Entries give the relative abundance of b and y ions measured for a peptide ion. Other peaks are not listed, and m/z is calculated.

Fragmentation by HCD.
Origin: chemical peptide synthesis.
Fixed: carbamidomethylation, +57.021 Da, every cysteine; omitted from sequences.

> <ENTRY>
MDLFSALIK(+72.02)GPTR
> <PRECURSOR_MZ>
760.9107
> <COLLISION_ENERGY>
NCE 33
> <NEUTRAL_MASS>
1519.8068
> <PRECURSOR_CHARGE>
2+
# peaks
m/z 175.119 I 78 <y1>
m/z 247.075 I 611 <b2>
m/z 276.167 I 9 <y2>
m/z 360.159 I 341 <b3>
m/z 372.224 I 7 <y6 2+>
m/z 373.219 I 80 <y3>
m/z 430.241 I 521 <y4>
m/z 464.285 I 8 <y8 2+>
m/z 507.227 I 12 <b4>
m/z 594.259 I 8 <b5>
m/z 630.357 I 496 <y5>
m/z 665.296 I 32 <b6>
m/z 743.441 I 508 <y6>
m/z 778.380 I 19 <b7>
m/z 856.525 I 469 <y7>
m/z 927.562 I 396 <y8>
m/z 1014.594 I 999 <y9>
m/z 1161.663 I 432 <y10>
m/z 1274.747 I 57 <y11>
m/z 1389.774 I 40 <y12>

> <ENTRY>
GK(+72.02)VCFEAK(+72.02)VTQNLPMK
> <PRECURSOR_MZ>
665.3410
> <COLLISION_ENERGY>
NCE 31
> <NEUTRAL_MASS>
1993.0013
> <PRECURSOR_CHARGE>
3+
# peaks
m/z 147.113 I 420 <y1>
m/z 258.145 I 615 <b2>
m/z 278.153 I 153 <y2>
m/z 332.660 I 9 <b5 2+>
m/z 357.213 I 329 <b3>
m/z 365.699 I 5 <y6 2+>
m/z 375.206 I 999 <y3>
m/z 416.223 I 29 <y7 2+>
m/z 465.758 I 21 <y8 2+>
m/z 488.290 I 141 <y4>
m/z 565.816 I 4 <y9 2+>
m/z 601.334 I 23 <y10 2+>
m/z 602.333 I 155 <y5>
m/z 664.312 I 112 <b5>
m/z 665.855 I 303 <y11 2+>
m/z 696.845 I 58 <b11 2+>
m/z 730.392 I 165 <y6>
m/z 753.867 I 12 <b12 2+>
m/z 793.355 I 11 <b6>
m/z 831.439 I 540 <y7>
m/z 868.939 I 6 <y14 2+>
m/z 930.508 I 364 <y8>
m/z 968.997 I 16 <y15 2+>
m/z 1130.624 I 97 <y9>
m/z 1201.661 I 71 <y10>
m/z 1330.703 I 14 <y11>
m/z 1477.772 I 23 <y12>

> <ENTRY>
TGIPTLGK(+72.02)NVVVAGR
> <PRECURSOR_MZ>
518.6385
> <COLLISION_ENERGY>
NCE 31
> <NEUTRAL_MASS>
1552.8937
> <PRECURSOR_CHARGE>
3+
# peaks
m/z 159.076 I 195 <b2>
m/z 175.119 I 265 <y1>
m/z 201.627 I 3 <y4 2+>
m/z 232.140 I 72 <y2>
m/z 251.161 I 25 <y5 2+>
m/z 272.160 I 173 <b3>
m/z 303.178 I 319 <y3>
m/z 369.213 I 117 <b4>
m/z 402.246 I 573 <y4>
m/z 477.766 I 13 <b9 2+>
m/z 501.314 I 999 <y5>
m/z 527.301 I 12 <b10 2+>
m/z 542.827 I 6 <y10 2+>
m/z 583.345 I 35 <b6>
m/z 600.383 I 102 <y6>
m/z 641.878 I 136 <y12 2+>
m/z 714.426 I 133 <y7>
m/z 840.483 I 28 <b8>
m/z 914.542 I 15 <y8>
m/z 954.525 I 41 <b9>
m/z 971.563 I 68 <y9>
m/z 1053.594 I 12 <b10>
m/z 1084.647 I 68 <y10>
m/z 1185.695 I 12 <y11>

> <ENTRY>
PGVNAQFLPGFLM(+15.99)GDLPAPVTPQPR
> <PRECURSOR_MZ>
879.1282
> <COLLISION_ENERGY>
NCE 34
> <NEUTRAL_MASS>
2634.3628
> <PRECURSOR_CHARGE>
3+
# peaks
m/z 155.081 I 46 <b2>
m/z 175.119 I 86 <y1>
m/z 254.150 I 37 <b3>
m/z 272.172 I 26 <y2>
m/z 368.193 I 47 <b4>
m/z 397.730 I 187 <y7 2+>
m/z 439.230 I 23 <b5>
m/z 481.775 I 54 <y9 2+>
m/z 497.283 I 121 <y4>
m/z 567.289 I 88 <b6>
m/z 598.331 I 136 <y5>
m/z 697.399 I 37 <y6>
m/z 714.357 I 79 <b7>
m/z 794.452 I 277 <y7>
m/z 827.441 I 246 <b8>
m/z 865.489 I 79 <y8>
m/z 962.542 I 999 <y9>
m/z 981.515 I 68 <b10>
m/z 1075.626 I 55 <y10>
m/z 1128.584 I 134 <b11>
m/z 1241.668 I 78 <b12>
m/z 1247.674 I 68 <y12>

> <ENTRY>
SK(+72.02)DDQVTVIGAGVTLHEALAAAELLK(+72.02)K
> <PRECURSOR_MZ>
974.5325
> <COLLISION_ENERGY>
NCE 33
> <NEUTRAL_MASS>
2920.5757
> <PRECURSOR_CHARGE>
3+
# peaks
m/z 147.113 I 122 <y1>
m/z 288.155 I 999 <b2>
m/z 347.229 I 800 <y2>
m/z 403.182 I 506 <b3>
m/z 458.279 I 22 <y8 2+>
m/z 460.313 I 285 <y3>
m/z 518.209 I 292 <b4>
m/z 558.283 I 11 <b10 2+>
m/z 573.397 I 216 <y4>
m/z 646.268 I 257 <b5>
m/z 683.390 I 128 <y12 2+>
m/z 702.440 I 115 <y5>
m/z 739.932 I 26 <y13 2+>
m/z 745.336 I 226 <b6>
m/z 773.477 I 168 <y6>
m/z 790.456 I 81 <y14 2+>
m/z 839.991 I 24 <y15 2+>
m/z 844.514 I 205 <y7>
m/z 846.384 I 82 <b7>
m/z 868.501 I 169 <y16 2+>
m/z 904.020 I 91 <y17 2+>
m/z 915.551 I 310 <y8>
m/z 932.531 I 559 <y18 2+>
m/z 945.452 I 66 <b8>
m/z 989.073 I 601 <y19 2+>
m/z 1028.635 I 147 <y9>
m/z 1038.607 I 209 <y20 2+>
m/z 1058.536 I 33 <b9>
m/z 1089.131 I 648 <y21 2+>
m/z 1099.672 I 291 <y10>
m/z 1115.558 I 12 <b10>
m/z 1138.665 I 160 <y22 2+>
m/z 1202.694 I 47 <y23 2+>
m/z 1228.715 I 339 <y11>
m/z 1260.208 I 34 <y24 2+>
m/z 1317.721 I 134 <y25 2+>
m/z 1365.774 I 499 <y12>
m/z 1478.858 I 147 <y13>
m/z 1579.905 I 233 <y14>
m/z 1678.974 I 27 <y15>
m/z 1735.995 I 104 <y16>
m/z 1807.032 I 38 <y17>
m/z 1864.054 I 168 <y18>
m/z 1977.138 I 77 <y19>

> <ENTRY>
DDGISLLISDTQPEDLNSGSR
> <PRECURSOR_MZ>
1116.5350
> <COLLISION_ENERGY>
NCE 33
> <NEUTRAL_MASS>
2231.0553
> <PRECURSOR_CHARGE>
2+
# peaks
m/z 175.119 I 999 <y1>
m/z 231.061 I 357 <b2>
m/z 633.331 I 582 <y6>
m/z 974.454 I 633 <y9>
m/z 1405.619 I 617 <y13>

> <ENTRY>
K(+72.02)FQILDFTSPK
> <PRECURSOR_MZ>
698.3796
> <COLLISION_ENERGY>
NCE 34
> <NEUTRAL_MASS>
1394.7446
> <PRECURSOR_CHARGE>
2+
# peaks
m/z 147.113 I 245 <y1>
m/z 244.166 I 999 <y2>
m/z 331.198 I 497 <y3>
m/z 348.192 I 853 <b2>
m/z 432.245 I 288 <y4>
m/z 476.250 I 724 <b3>
m/z 579.314 I 463 <y5>
m/z 589.334 I 111 <b4>
m/z 694.341 I 519 <y6>
m/z 807.425 I 768 <y7>
m/z 920.509 I 728 <y8>
m/z 1048.567 I 768 <y9>
m/z 1195.636 I 458 <y10>

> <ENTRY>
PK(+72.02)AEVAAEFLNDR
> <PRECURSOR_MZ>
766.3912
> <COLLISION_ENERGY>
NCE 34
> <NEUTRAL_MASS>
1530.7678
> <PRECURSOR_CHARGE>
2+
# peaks
m/z 175.119 I 511 <y1>
m/z 290.146 I 27 <y2>
m/z 298.176 I 698 <b2>
m/z 369.213 I 341 <b3>
m/z 404.189 I 59 <y3>
m/z 498.256 I 348 <b4>
m/z 517.273 I 66 <y4>
m/z 597.324 I 66 <b5>
m/z 664.341 I 170 <y5>
m/z 793.384 I 149 <y6>
m/z 864.421 I 274 <y7>
m/z 935.458 I 651 <y8>
m/z 1034.526 I 418 <y9>
m/z 1163.569 I 385 <y10>
m/z 1234.606 I 999 <y11>
m/z 1434.722 I 134 <y12>